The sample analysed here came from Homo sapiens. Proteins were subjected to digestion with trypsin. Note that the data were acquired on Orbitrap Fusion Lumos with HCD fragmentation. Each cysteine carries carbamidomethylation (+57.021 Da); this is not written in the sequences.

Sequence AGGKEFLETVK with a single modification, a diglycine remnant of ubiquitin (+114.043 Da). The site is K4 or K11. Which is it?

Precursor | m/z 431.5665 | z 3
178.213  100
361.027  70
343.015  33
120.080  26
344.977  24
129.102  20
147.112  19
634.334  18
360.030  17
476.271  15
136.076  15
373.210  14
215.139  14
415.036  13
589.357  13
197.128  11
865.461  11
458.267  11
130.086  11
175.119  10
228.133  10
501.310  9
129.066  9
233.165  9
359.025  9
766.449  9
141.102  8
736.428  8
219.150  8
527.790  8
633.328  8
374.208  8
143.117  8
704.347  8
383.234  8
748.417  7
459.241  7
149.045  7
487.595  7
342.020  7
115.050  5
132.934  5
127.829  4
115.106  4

The peptide is AGGK(+114.04)EFLETVK; the site is K4. The signal assigned to y1 at 147.112, y4 at 476.271 and y5 at 589.357 is compatible with K4 and not with K11.

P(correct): 0.99
Assigned peaks: [(120.080, "immonium F"), (129.066, "b2"), (129.102, "y1-H2O"), (130.086, "y1-NH3"), (147.112, "y1"), (458.267, "y4-H2O"), (459.241, "y4-NH3"), (476.271, "y4"), (589.357, "y5"), (704.347, "b6"), (736.428, "y6"), (865.461, "y7")]